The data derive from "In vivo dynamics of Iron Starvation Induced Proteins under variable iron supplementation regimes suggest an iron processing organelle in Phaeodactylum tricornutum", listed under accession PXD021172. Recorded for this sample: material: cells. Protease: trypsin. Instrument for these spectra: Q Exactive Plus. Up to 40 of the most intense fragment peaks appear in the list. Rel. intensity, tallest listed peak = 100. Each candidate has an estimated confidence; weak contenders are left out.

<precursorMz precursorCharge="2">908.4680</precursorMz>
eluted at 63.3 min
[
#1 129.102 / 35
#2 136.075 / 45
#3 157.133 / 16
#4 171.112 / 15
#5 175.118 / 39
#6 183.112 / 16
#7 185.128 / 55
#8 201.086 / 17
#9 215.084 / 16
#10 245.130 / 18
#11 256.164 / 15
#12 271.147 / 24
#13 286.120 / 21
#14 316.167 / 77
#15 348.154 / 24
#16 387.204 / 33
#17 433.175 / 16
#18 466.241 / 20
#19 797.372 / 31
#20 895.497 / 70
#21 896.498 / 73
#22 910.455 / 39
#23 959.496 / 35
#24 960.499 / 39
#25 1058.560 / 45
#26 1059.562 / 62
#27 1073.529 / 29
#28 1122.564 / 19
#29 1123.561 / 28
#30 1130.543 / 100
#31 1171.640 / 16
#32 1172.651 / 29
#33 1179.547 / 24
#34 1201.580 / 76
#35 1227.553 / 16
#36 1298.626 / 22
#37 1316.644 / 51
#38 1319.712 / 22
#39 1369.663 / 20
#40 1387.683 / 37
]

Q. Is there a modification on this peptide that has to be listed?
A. Yes - oxidation on M3.

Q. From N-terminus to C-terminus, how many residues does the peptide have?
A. 17 residues in total.

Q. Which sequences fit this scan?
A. IAM[+15.9949]LAVAGYLTTEAGYR - high, 99%

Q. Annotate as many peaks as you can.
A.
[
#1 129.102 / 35 ?
#2 136.075 / 45 imm(Y)
#3 157.133 / 16 a2
#4 171.112 / 15 ?
#5 175.118 / 39 y1
#6 183.112 / 16 ?
#7 185.128 / 55 b2
#8 201.086 / 17 ?
#9 215.084 / 16 ?
#10 245.130 / 18 ?
#11 256.164 / 15 ?
#12 271.147 / 24 ?
#13 286.120 / 21 ?
#14 316.167 / 77 ?
#15 348.154 / 24 ?
#16 387.204 / 33 ?
#17 433.175 / 16 ?
#18 466.241 / 20 y4
#19 797.372 / 31 y7
#20 895.497 / 70 ?
#21 896.498 / 73 ?
#22 910.455 / 39 y8
#23 959.496 / 35 ?
#24 960.499 / 39 ?
#25 1058.560 / 45 ?
#26 1059.562 / 62 ?
#27 1073.529 / 29 y9
#28 1122.564 / 19 ?
#29 1123.561 / 28 ?
#30 1130.543 / 100 y10
#31 1171.640 / 16 ?
#32 1172.651 / 29 ?
#33 1179.547 / 24 ?
#34 1201.580 / 76 y11
#35 1227.553 / 16 ?
#36 1298.626 / 22 ?
#37 1316.644 / 51 ?
#38 1319.712 / 22 ?
#39 1369.663 / 20 ?
#40 1387.683 / 37 ?
]

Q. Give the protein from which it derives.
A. Protein fucoxanthin chlorophyll a/c protein (PTTT1_LOCUS50574, A0A8J9X892), residues 74 to 90.